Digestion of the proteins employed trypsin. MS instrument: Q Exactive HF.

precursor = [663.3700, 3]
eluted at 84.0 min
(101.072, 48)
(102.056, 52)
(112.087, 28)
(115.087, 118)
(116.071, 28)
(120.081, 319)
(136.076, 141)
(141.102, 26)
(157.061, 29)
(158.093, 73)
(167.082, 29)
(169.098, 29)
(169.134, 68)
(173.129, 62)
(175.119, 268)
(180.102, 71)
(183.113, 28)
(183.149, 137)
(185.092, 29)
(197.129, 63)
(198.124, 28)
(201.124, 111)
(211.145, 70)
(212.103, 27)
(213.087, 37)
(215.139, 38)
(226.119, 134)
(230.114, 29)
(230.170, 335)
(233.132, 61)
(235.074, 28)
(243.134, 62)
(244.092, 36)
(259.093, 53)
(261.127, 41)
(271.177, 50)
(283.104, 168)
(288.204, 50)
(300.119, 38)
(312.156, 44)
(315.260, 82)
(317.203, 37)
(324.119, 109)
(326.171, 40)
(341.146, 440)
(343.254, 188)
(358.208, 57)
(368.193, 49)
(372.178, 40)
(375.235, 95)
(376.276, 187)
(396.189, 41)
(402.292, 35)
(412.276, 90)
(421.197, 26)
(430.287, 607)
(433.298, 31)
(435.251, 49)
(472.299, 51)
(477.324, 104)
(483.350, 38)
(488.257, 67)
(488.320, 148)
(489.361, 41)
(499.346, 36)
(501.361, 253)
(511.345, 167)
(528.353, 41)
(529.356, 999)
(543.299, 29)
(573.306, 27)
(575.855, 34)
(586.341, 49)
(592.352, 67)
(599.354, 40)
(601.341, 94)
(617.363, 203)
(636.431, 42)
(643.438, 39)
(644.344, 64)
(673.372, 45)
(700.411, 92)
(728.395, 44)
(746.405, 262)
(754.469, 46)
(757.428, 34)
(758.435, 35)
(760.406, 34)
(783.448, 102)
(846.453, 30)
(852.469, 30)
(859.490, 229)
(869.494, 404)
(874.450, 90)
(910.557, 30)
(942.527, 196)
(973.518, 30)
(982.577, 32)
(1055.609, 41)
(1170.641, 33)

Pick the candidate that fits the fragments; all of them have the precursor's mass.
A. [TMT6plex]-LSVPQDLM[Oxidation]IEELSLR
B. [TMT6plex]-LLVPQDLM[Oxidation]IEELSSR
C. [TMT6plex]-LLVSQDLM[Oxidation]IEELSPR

Answer: A
Matching b and y ions: 13 for A, 2 for B and 4 for C.

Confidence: very strong
Explained peaks: 175.119 = y1 | 288.204 = y2 | 375.235 = y3 | 488.320 = y4 | 617.363 = y5 | 746.405 = y6 | 859.490 = y7 | 343.254 = b1 | 430.287 = b2 | 529.356 = b3 | 754.469 = b5 | 869.494 = b6 | 982.577 = b7 | 158.093 = y1-NH3 | 271.177 = y2-NH3 | 358.208 = y3-NH3 | 599.354 = y5-H2O | 728.395 = y6-H2O | 942.527 = y8-CH4SO | 1055.609 = y9-CH4SO | 1170.641 = y10-CH4SO | 412.276 = b2-H2O | 511.345 = b3-H2O | 852.469 = b6-NH3 | 315.260 = a1 | 402.292 = a2 | 501.361 = a3 | 169.134 = internal-VP-CO | 173.129 = internal-LS-CO | 183.113 = internal-LS-H2O | 197.129 = internal-VP | 198.124 = internal-PQ-CO | 201.124 = internal-LS | 215.139 = internal-IE-CO | 226.119 = internal-PQ | 233.132 = internal-LM[Oxidation]-CO | 243.134 = internal-IE | 244.092 = internal-QD | 259.093 = internal-EE | 261.127 = internal-LM[Oxidation] | 341.146 = internal-PQD | 372.178 = internal-IEE | 101.072 = imm(Q) | 102.056 = imm(E) | 112.087 = imm(R-NH3) | 230.170 = whole tag